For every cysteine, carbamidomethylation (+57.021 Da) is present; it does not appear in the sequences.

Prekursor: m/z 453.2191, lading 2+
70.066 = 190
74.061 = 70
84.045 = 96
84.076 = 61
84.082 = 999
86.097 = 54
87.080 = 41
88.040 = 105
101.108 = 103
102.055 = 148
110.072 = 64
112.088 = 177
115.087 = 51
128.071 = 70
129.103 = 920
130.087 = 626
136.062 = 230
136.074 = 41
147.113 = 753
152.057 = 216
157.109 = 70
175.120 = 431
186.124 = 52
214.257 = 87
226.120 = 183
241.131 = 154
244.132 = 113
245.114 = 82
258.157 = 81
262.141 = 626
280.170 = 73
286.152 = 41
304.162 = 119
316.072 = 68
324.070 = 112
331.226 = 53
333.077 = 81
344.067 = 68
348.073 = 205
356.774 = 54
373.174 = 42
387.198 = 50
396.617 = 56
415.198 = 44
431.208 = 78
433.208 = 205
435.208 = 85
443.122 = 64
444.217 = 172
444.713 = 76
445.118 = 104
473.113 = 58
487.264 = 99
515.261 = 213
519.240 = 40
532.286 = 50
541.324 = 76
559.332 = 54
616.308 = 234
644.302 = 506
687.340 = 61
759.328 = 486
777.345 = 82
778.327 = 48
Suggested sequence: TREGAEDK
Probability correct: 0.99
Lower-ranked matches: n/a
Elemental formula: C35H60N12O16; Precursor error: -1.5 ppm; Share of listed intensity explained: 65%; Cleavages seen: 6 of 7; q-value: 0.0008; From protein: Golgi-resident adenosine 3',5'-bisphosphate 3'-phosphatase (BPNT2, Q9NX62); Residues: 98-105; Observed mass: 904.424 Da; Residues whose order the peaks leave open: T1-R2
What each peak is:
84.082 immonium K-NH3
129.103 y1-H2O
147.113 y1
130.087 y1-NH3
262.141 y2
644.302 b6
759.328 b7
616.308 a6
515.261 b5
112.088 immonium R-NH3
444.217 b4
241.131 b2-NH3
102.055 immonium E
244.132 y2-H2O
88.040 immonium D
101.108 immonium K
487.264 a5
84.045 immonium E-H2O
245.114 y2-NH3
258.157 b2
444.713 parent-NH3++
74.061 a1
387.198 b3
373.174 y3-H2O
519.240 y5

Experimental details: The sample was taken from Homo sapiens. Sample conditions: time: 7 h; method: label-free. Peptides were generated by digestion with trypsin. The fragments were produced by HCD.